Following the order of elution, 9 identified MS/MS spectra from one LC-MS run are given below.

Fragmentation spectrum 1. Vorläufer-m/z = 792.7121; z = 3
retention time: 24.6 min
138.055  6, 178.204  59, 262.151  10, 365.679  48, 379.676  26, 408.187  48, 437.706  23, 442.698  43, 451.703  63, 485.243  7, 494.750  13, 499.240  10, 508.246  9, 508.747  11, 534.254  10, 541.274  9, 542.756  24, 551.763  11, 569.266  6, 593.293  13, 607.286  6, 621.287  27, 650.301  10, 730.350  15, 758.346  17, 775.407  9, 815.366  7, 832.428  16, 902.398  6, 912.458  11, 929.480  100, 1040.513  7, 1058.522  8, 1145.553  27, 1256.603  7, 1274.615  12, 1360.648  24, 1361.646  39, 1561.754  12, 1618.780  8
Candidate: (+229.16)-GSC(+57.02)SHGSISQSEPGSNNVVSR at M+1
Confidence: almost certain
Other contenders: n/a
Peak annotations:
138.055  6 <unknown>, 178.204  59 <unknown>, 262.151  10 <y2>, 365.679  48 <unknown>, 379.676  26 <b5(2+)>, 408.187  48 <b6(2+)>, 437.706  23 <unknown>, 442.698  43 <b7-18(2+)>, 451.703  63 <b7(2+)>, 485.243  7 <unknown>, 494.750  13 <unknown>, 499.240  10 <b8-18(2+)>, 508.246  9 <b8(2+)>, 508.747  11 <b8(2+) 13C>, 534.254  10 <b3>, 541.274  9 <unknown>, 542.756  24 <b9-18(2+)>, 551.763  11 <b9(2+)>, 569.266  6 <int. PGSNNV>, 593.293  13 <a4>, 607.286  6 <unknown>, 621.287  27 <b4>, 650.301  10 <b11-18(2+)>, 730.350  15 <a5>, 758.346  17 <b5>, 775.407  9 <y7>, 815.366  7 <b6>, 832.428  16 <y8>, 902.398  6 <b7>, 912.458  11 <y9-17>, 929.480  100 <y9>, 1040.513  7 <y10-18>, 1058.522  8 <y10>, 1145.553  27 <y11>, 1256.603  7 <unknown>, 1274.615  12 <unknown>, 1360.648  24 <y13>, 1361.646  39 <y13 13C>, 1561.754  12 <unknown>, 1618.780  8 <unknown>

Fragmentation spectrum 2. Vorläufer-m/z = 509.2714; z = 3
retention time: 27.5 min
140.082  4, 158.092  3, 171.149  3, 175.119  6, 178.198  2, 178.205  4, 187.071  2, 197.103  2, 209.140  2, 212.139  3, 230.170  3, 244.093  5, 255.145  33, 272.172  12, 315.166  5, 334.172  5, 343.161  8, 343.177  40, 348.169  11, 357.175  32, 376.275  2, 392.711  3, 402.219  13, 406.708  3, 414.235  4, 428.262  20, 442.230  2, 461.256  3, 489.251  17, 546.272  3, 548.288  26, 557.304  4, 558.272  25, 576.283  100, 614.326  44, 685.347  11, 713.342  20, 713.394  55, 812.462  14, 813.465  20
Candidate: (+229.16)-GDSSHVVGEGVPR at M+1
Confidence: almost certain
Other contenders: n/a
Peak annotations:
140.082  4 <unknown>, 158.092  3 <y1-17>, 171.149  3 <unknown>, 175.119  6 <y1>, 178.198  2 <unknown>, 178.205  4 <unknown>, 187.071  2 <int. GE>, 197.103  2 <unknown>, 209.140  2 <unknown>, 212.139  3 <unknown>, 230.170  3 <intact tag>, 244.093  5 <int. GEG>, 255.145  33 <y2-17>, 272.172  12 <y2>, 315.166  5 <unknown>, 334.172  5 <unknown>, 343.161  8 <int. VGEG>, 343.177  40 <unknown>, 348.169  11 <b5-18(2+)>, 357.175  32 <b5(2+)>, 376.275  2 <unknown>, 392.711  3 <unknown>, 402.219  13 <b2>, 406.708  3 <b6(2+)>, 414.235  4 <unknown>, 428.262  20 <y4>, 442.230  2 <unknown>, 461.256  3 <a3>, 489.251  17 <b3>, 546.272  3 <unknown>, 548.288  26 <a4>, 557.304  4 <y5>, 558.272  25 <b4-18>, 576.283  100 <b4>, 614.326  44 <y6>, 685.347  11 <a5>, 713.342  20 <b5>, 713.394  55 <y7>, 812.462  14 <y8>, 813.465  20 <y8 13C>

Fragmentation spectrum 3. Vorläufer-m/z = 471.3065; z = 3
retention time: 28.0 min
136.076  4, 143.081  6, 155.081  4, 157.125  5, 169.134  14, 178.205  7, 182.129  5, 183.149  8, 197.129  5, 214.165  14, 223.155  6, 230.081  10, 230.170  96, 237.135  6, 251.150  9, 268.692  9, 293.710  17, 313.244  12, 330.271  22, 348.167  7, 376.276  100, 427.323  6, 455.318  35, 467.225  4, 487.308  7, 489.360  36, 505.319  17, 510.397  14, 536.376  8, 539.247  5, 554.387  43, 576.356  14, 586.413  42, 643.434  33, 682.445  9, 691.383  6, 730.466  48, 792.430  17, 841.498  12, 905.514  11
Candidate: K(+229.16)PVQSGPLK(+229.16)
Confidence: highly likely
Other contenders: n/a
Peak annotations:
136.076  4 <unknown>, 143.081  6 <unknown>, 155.081  4 <int. GP>, 157.125  5 <unknown>, 169.134  14 <int. PV-28>, 178.205  7 <unknown>, 182.129  5 <unknown>, 183.149  8 <unknown>, 197.129  5 <int. PV>, 214.165  14 <unknown>, 223.155  6 <unknown>, 230.081  10 <unknown>, 230.170  96 <intact tag>, 237.135  6 <unknown>, 251.150  9 <unknown>, 268.692  9 <b3-18(2+)>, 293.710  17 <y3(2+)>, 313.244  12 <unknown>, 330.271  22 <a1>, 348.167  7 <unknown>, 376.276  100 <y1>, 427.323  6 <a2>, 455.318  35 <b2>, 467.225  4 <unknown>, 487.308  7 <unknown>, 489.360  36 <y2>, 505.319  17 <unknown>, 510.397  14 <unknown>, 536.376  8 <b3-18>, 539.247  5 <unknown>, 554.387  43 <b3>, 576.356  14 <unknown>, 586.413  42 <y3>, 643.434  33 <y4>, 682.445  9 <b4>, 691.383  6 <unknown>, 730.466  48 <y5>, 792.430  17 <unknown>, 841.498  12 <y6-17>, 905.514  11 <unknown>

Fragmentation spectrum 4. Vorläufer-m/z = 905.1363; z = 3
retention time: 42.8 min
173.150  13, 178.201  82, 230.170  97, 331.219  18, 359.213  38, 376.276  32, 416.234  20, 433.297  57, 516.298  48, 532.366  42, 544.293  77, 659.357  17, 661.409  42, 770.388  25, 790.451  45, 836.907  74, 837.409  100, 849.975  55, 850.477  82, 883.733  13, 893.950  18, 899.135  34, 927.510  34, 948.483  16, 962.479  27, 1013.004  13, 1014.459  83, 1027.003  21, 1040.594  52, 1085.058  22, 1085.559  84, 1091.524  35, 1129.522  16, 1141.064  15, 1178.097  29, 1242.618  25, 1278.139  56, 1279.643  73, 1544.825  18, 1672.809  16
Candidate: (+229.16)-EGQPEEDGK(+229.16)EDLHEEVGK(+229.16) at M+1
Confidence: almost certain
Other contenders: n/a
Peak annotations:
173.150  13 <unknown>, 178.201  82 <unknown>, 230.170  97 <intact tag>, 331.219  18 <a1>, 359.213  38 <b1>, 376.276  32 <y1>, 416.234  20 <b2>, 433.297  57 <y2>, 516.298  48 <a3>, 532.366  42 <y3>, 544.293  77 <b3>, 659.357  17 <int. EDGK(+229.16)>, 661.409  42 <y4>, 770.388  25 <b5>, 790.451  45 <y5>, 836.907  74 <b11(2+)>, 837.409  100 <b11(2+) 13C>, 849.975  55 <y11(2+)>, 850.477  82 <y11(2+) 13C>, 883.733  13 <unknown>, 893.950  18 <unknown>, 899.135  34 <precursor-17(3+)>, 927.510  34 <y6>, 948.483  16 <unknown>, 962.479  27 <unknown>, 1013.004  13 <unknown>, 1014.459  83 <b7>, 1027.003  21 <unknown>, 1040.594  52 <y7>, 1085.058  22 <y15(2+)>, 1085.559  84 <y15(2+) 13C>, 1091.524  35 <unknown>, 1129.522  16 <unknown>, 1141.064  15 <unknown>, 1178.097  29 <unknown>, 1242.618  25 <unknown>, 1278.139  56 <unknown>, 1279.643  73 <unknown>, 1544.825  18 <unknown>, 1672.809  16 <b11>

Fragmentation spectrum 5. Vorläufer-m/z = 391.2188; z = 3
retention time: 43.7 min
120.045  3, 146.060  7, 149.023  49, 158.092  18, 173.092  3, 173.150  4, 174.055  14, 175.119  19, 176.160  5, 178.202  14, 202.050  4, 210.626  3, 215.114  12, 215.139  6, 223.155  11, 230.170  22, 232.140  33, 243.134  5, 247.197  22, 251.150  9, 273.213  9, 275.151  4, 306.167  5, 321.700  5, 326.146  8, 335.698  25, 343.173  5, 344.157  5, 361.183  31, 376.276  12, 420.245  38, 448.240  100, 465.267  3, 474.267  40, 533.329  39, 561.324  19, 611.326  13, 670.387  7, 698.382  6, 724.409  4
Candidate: (+229.16)-W(+31.99)IHIEGR
Confidence: highly likely
Other contenders: n/a
Peak annotations:
120.045  3 <unknown>, 146.060  7 <unknown>, 149.023  49 <unknown>, 158.092  18 <y1-17>, 173.092  3 <unknown>, 173.150  4 <unknown>, 174.055  14 <unknown>, 175.119  19 <y1>, 176.160  5 <unknown>, 178.202  14 <unknown>, 202.050  4 <unknown>, 210.626  3 <unknown>, 215.114  12 <y2-17>, 215.139  6 <int. IE-28>, 223.155  11 <int. IH-28>, 230.170  22 <intact tag>, 232.140  33 <y2>, 243.134  5 <int. IE>, 247.197  22 <unknown>, 251.150  9 <int. IH>, 273.213  9 <unknown>, 275.151  4 <unknown>, 306.167  5 <y5(2+)>, 321.700  5 <unknown>, 326.146  8 <unknown>, 335.698  25 <unknown>, 343.173  5 <y3-18>, 344.157  5 <y3-17>, 361.183  31 <y3>, 376.276  12 <unknown>, 420.245  38 <a1>, 448.240  100 <b1>, 465.267  3 <unknown>, 474.267  40 <y4>, 533.329  39 <a2>, 561.324  19 <b2>, 611.326  13 <y5>, 670.387  7 <a3>, 698.382  6 <b3>, 724.409  4 <y6>

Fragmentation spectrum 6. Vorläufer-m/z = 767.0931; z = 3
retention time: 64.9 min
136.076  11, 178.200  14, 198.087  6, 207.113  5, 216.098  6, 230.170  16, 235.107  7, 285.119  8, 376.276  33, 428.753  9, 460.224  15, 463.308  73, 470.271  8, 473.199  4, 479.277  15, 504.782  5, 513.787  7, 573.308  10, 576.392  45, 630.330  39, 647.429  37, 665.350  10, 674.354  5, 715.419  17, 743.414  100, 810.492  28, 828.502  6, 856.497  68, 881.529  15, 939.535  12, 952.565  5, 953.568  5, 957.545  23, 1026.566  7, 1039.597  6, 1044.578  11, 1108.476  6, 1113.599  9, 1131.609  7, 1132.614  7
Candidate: (+229.16)-DDLGLITSSQSAAYAISK(+229.16) at M+1
Confidence: almost certain
Other contenders: n/a
Peak annotations:
136.076  11 <imm Y>, 178.200  14 <unknown>, 198.087  6 <int. SQ-18>, 207.113  5 <int. AY-28>, 216.098  6 <int. SQ>, 230.170  16 <intact tag>, 235.107  7 <int. AY>, 285.119  8 <unknown>, 376.276  33 <y1>, 428.753  9 <unknown>, 460.224  15 <b2>, 463.308  73 <y2>, 470.271  8 <unknown>, 473.199  4 <unknown>, 479.277  15 <unknown>, 504.782  5 <unknown>, 513.787  7 <unknown>, 573.308  10 <b3>, 576.392  45 <y3>, 630.330  39 <b4>, 647.429  37 <y4>, 665.350  10 <unknown>, 674.354  5 <unknown>, 715.419  17 <a5>, 743.414  100 <b5>, 810.492  28 <y5>, 828.502  6 <a6>, 856.497  68 <b6>, 881.529  15 <y6>, 939.535  12 <b7-18>, 952.565  5 <y7>, 953.568  5 <y7 13C>, 957.545  23 <b7>, 1026.566  7 <b8-18>, 1039.597  6 <y8>, 1044.578  11 <b8>, 1108.476  6 <unknown>, 1113.599  9 <b9-18>, 1131.609  7 <b9>, 1132.614  7 <b9 13C>

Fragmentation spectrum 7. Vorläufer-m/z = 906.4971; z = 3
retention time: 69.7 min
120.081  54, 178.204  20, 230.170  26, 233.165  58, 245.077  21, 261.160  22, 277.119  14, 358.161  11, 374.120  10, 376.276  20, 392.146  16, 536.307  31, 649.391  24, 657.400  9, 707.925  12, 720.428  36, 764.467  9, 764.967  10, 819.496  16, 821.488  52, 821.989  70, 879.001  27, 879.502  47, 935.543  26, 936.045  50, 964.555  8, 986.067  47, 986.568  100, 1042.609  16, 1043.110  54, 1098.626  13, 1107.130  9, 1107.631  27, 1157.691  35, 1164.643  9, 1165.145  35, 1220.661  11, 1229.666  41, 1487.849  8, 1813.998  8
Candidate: LFEDELTLDNLTRPQLVALC(+57.02)K(+229.16)
Confidence: almost certain
Other contenders: n/a
Peak annotations:
120.081  54 <imm F>, 178.204  20 <unknown>, 230.170  26 <intact tag>, 233.165  58 <a2>, 245.077  21 <int. ED>, 261.160  22 <b2>, 277.119  14 <int. FE>, 358.161  11 <int. DEL>, 374.120  10 <int. EDE>, 376.276  20 <y1>, 392.146  16 <int. FED>, 536.307  31 <y2>, 649.391  24 <y3>, 657.400  9 <y9(2+)>, 707.925  12 <y10(2+)>, 720.428  36 <y4>, 764.467  9 <y11(2+)>, 764.967  10 <y11(2+) 13C>, 819.496  16 <y5>, 821.488  52 <y12(2+)>, 821.989  70 <y12(2+) 13C>, 879.001  27 <y13(2+)>, 879.502  47 <y13(2+) 13C>, 935.543  26 <y14(2+)>, 936.045  50 <y14(2+) 13C>, 964.555  8 <unknown>, 986.067  47 <y15(2+)>, 986.568  100 <y15(2+) 13C>, 1042.609  16 <y16(2+)>, 1043.110  54 <unknown>, 1098.626  13 <y17-17(2+)>, 1107.130  9 <y17(2+)>, 1107.631  27 <unknown>, 1157.691  35 <y8>, 1164.643  9 <y18(2+)>, 1165.145  35 <unknown>, 1220.661  11 <y19-17(2+)>, 1229.666  41 <unknown>, 1487.849  8 <unknown>, 1813.998  8 <unknown>

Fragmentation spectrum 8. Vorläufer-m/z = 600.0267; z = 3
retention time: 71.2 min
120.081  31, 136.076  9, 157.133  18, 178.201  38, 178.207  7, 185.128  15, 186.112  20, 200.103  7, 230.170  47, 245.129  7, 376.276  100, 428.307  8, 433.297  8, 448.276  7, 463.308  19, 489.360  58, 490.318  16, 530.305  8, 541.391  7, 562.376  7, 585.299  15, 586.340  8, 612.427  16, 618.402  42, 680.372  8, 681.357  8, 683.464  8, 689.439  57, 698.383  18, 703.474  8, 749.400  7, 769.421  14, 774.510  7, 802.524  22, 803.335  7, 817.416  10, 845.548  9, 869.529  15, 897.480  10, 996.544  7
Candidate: LASQANIAQVLAELK(+229.16)
Confidence: almost certain
Other contenders: n/a
Peak annotations:
120.081  31 <unknown>, 136.076  9 <unknown>, 157.133  18 <a2>, 178.201  38 <unknown>, 178.207  7 <unknown>, 185.128  15 <b2>, 186.112  20 <unknown>, 200.103  7 <int. QA>, 230.170  47 <intact tag>, 245.129  7 <unknown>, 376.276  100 <y1>, 428.307  8 <unknown>, 433.297  8 <unknown>, 448.276  7 <unknown>, 463.308  19 <unknown>, 489.360  58 <y2>, 490.318  16 <unknown>, 530.305  8 <unknown>, 541.391  7 <unknown>, 562.376  7 <unknown>, 585.299  15 <b6>, 586.340  8 <unknown>, 612.427  16 <unknown>, 618.402  42 <y3>, 680.372  8 <b7-18>, 681.357  8 <b7-17>, 683.464  8 <unknown>, 689.439  57 <y4>, 698.383  18 <b7>, 703.474  8 <unknown>, 749.400  7 <unknown>, 769.421  14 <b8>, 774.510  7 <unknown>, 802.524  22 <y5>, 803.335  7 <unknown>, 817.416  10 <unknown>, 845.548  9 <unknown>, 869.529  15 <unknown>, 897.480  10 <b9>, 996.544  7 <b10>

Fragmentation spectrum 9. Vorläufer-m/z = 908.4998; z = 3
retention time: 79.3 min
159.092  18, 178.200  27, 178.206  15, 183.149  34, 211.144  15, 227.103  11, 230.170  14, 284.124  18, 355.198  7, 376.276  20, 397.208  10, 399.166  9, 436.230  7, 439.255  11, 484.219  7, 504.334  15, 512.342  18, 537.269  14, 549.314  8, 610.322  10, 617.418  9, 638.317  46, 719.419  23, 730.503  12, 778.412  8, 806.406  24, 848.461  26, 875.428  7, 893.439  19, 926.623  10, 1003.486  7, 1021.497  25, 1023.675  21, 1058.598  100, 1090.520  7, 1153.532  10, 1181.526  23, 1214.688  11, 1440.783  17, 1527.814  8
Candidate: TTSEVWLIDGLSPWDPPVLIQK(+229.16)
Confidence: highly likely
Other contenders: n/a
Peak annotations:
159.092  18 <imm W>, 178.200  27 <unknown>, 178.206  15 <unknown>, 183.149  34 <unknown>, 211.144  15 <unknown>, 227.103  11 <unknown>, 230.170  14 <intact tag>, 284.124  18 <unknown>, 355.198  7 <unknown>, 376.276  20 <y1>, 397.208  10 <unknown>, 399.166  9 <unknown>, 436.230  7 <unknown>, 439.255  11 <unknown>, 484.219  7 <unknown>, 504.334  15 <y2>, 512.342  18 <y7(2+)>, 537.269  14 <unknown>, 549.314  8 <unknown>, 610.322  10 <unknown>, 617.418  9 <y3>, 638.317  46 <unknown>, 719.419  23 <unknown>, 730.503  12 <y4>, 778.412  8 <unknown>, 806.406  24 <unknown>, 848.461  26 <unknown>, 875.428  7 <unknown>, 893.439  19 <unknown>, 926.623  10 <y6>, 1003.486  7 <unknown>, 1021.497  25 <unknown>, 1023.675  21 <y7>, 1058.598  100 <unknown>, 1090.520  7 <unknown>, 1153.532  10 <unknown>, 1181.526  23 <unknown>, 1214.688  11 <unknown>, 1440.783  17 <unknown>, 1527.814  8 <unknown>

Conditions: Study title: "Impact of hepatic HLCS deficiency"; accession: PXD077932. The sample material stems from Mus musculus. Liver lysed in 8 M urea/TEAB, digested with LysC and trypsin, TMT 10-plex labelled, basic pH reverse-phase fractionation into 24 fractions, each run 2 h on Easy nLC 1200 with Orbitrap Fusion Lumos, HCD MS2. Recorded for this sample: run type: fraction series; material: liver; genotype: Hlcs floxed; time: 24 h fasted; tmt mix: eGFP-injected control and iCre-injected Hlcs liver knockout; fraction: 6. Cleavage enzyme: trypsin. Instrument: Orbitrap Fusion Lumos, HCD.